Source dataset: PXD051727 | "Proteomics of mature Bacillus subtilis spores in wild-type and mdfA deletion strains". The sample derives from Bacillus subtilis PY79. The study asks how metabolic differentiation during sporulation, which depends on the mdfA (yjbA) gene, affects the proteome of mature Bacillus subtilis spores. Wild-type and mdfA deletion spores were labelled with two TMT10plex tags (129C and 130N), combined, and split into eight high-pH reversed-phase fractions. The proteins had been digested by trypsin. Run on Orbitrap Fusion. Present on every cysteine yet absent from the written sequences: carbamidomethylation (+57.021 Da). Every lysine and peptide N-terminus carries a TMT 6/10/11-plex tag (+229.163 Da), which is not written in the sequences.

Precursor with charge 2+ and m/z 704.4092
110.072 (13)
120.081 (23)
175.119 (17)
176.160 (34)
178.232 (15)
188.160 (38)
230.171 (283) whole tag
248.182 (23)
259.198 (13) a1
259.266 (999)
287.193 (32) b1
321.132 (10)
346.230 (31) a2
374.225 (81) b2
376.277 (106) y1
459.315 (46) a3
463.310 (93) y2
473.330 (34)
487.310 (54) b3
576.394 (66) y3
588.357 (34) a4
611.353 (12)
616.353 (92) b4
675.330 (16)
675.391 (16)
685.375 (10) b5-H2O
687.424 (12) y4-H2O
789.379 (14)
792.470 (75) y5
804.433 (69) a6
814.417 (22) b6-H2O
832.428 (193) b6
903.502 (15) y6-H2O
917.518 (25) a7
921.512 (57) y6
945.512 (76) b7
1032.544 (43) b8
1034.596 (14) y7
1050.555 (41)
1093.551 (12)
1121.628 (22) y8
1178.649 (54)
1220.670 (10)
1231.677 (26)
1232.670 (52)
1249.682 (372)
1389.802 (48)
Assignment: GSIESEISK
Posterior probability: 0.99
Modifications: only the fixed ones | Elemental formula: C55[13C]8H108N12[15N]2O21 | Bond coverage: 7 of 8 | Source protein: Uncharacterized protein YbcI (ybcI, O34380) | Residues: 6-14 | Organism: Bacillus subtilis | Measured neutral mass: 1406.804 Da | Order not fixed by the main ion series: S5-E6